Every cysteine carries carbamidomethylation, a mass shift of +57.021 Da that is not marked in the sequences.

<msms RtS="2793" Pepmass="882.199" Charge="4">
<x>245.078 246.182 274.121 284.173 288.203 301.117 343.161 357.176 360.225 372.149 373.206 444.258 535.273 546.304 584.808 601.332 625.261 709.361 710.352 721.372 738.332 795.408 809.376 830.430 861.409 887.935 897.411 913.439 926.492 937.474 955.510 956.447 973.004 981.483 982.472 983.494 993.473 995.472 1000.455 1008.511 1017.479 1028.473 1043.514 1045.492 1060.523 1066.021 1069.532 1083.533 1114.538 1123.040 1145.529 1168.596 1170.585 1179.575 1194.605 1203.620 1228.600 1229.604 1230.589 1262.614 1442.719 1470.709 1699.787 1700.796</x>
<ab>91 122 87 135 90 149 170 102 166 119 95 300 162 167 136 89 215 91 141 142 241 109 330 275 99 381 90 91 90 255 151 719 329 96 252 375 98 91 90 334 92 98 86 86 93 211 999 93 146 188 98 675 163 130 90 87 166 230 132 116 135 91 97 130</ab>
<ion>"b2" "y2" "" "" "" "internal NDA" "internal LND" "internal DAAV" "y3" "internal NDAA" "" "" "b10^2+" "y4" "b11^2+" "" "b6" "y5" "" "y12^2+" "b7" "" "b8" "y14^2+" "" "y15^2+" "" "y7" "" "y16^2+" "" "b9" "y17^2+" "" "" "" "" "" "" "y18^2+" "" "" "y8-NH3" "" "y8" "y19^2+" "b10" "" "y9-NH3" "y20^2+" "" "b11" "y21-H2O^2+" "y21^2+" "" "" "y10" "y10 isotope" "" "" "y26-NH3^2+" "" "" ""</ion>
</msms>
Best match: DESVGHIAFLVLNDAAVDAFGRPAFGFYWNVK (high, 99%)
Modifications: none
Theoretical neutral mass: 3524.7517 Da
Matched intensity: 68%
Bond coverage: 22 of 31
Taxon: Trichuris suis
Observed mass: 3524.767 Da

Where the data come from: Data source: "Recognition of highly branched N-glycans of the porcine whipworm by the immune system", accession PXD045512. Sample from Trichuris suis. The study characterises N-glycans of the porcine whipworm Trichuris suis and tests their recognition by lectins, C-reactive protein and infected pig sera using a natural glycan microarray. The deposited LC-MS/MS run is a proteomic identification of a selected SDS-PAGE gel band from worm material. The digestion used trypsin. MS instrument: Q Exactive.